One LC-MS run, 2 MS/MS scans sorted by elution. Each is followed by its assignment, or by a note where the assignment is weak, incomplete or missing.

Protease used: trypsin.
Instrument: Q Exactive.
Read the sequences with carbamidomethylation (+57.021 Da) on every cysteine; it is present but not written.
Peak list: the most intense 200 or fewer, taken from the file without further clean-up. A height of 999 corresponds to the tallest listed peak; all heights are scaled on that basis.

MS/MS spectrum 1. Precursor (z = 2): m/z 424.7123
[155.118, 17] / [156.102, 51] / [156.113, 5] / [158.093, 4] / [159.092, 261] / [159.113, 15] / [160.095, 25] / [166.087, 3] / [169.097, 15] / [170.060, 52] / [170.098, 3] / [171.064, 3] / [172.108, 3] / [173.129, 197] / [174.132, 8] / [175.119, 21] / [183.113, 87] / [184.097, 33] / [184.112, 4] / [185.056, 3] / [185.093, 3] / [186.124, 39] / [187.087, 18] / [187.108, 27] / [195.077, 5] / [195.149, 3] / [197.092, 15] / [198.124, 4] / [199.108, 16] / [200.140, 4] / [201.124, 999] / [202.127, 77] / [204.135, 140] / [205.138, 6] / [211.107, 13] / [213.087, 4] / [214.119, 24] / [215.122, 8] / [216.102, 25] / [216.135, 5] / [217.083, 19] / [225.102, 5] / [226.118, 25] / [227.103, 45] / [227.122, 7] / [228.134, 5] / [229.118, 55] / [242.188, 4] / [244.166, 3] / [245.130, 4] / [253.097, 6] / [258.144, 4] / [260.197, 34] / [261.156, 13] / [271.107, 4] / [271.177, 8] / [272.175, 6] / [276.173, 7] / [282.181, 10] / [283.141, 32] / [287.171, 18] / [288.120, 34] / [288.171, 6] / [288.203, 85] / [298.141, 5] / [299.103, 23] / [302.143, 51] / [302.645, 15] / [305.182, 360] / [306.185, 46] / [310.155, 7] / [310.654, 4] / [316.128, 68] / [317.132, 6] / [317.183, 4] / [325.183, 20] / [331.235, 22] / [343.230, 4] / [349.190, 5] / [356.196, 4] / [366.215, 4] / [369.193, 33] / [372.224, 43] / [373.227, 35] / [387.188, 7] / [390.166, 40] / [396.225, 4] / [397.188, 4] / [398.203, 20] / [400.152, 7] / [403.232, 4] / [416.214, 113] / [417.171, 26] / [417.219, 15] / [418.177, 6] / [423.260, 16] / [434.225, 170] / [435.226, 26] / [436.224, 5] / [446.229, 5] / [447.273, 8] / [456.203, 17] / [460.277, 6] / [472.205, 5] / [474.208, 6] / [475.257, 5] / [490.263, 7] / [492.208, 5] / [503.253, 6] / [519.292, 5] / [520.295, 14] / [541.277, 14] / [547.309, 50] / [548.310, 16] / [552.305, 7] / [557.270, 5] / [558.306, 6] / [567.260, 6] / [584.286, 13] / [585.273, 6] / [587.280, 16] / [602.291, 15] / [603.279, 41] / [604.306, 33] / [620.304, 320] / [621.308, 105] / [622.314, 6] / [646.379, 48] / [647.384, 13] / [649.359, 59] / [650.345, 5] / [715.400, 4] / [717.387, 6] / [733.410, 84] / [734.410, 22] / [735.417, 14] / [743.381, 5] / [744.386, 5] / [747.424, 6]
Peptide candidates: no reliable match

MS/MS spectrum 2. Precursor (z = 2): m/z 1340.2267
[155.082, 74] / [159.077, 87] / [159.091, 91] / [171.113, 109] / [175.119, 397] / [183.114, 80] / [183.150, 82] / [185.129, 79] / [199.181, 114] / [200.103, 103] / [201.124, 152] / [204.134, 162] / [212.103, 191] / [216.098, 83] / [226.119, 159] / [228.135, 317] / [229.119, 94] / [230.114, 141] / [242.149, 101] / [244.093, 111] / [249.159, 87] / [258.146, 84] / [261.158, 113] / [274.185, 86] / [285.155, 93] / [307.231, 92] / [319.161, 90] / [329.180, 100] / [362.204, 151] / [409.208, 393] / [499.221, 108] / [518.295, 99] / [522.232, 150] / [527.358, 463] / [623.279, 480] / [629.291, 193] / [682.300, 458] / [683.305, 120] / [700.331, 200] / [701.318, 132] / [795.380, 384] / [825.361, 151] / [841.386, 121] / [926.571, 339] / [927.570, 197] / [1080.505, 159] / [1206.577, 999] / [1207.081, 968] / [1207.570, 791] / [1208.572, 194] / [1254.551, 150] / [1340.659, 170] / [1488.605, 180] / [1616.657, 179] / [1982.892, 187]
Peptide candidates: unassigned